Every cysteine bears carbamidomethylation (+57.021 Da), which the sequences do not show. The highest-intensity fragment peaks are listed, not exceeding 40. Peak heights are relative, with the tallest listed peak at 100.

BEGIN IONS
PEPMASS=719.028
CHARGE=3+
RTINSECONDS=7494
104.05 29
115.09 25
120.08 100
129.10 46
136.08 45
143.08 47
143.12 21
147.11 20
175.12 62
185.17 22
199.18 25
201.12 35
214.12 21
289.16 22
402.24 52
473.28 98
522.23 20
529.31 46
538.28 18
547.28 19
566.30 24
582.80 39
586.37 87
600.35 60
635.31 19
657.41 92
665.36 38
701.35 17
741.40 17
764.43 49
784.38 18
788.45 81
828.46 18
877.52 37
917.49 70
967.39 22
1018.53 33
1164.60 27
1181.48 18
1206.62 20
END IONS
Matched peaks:
m/z 175.12: y1 +R
m/z 289.16: y2 +N
m/z 402.24: y3 +L
m/z 473.28: y4 +A
m/z 586.37: y5 +L
m/z 657.41: y6 +A
m/z 788.45: y7 +M
m/z 917.49: y8 +E
m/z 1018.53: y9 +T
m/z 1206.62: y11 +ST
m/z 143.08: b2 +AA
m/z 214.12: b3 +A
m/z 701.35: b8
m/z 784.38: b9-H2O
m/z 115.09: a2
m/z 201.12: int SL
m/z 104.05: M immonium
m/z 120.08: F immonium
Possible identities:
* AAASLDTATFSTTEMALALNR, 0.99
Chemical formula: C91H151N25O33S | Matched intensity: 58% | Backbone bonds with an ion: 13 of 20 | Source protein: Ryanodine receptor 1 (Ryr1, E9PZQ0) | Residues: 2533-2553
Apparently also in the isolation window: GITSRPEPPSAAILVVYLDR, charge 3, m/z 718.74; its peaks: y4 566.30, y5 665.36, y6 764.43, y7 877.52, b12 1164.60

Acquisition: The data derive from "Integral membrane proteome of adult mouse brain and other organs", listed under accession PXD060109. Source organism: Mus musculus. Sample conditions: genotype: wild type; material: skeletal muscle; extract: integral membrane fraction (carbonate-extracted); time: adult. The protease here was trypsin.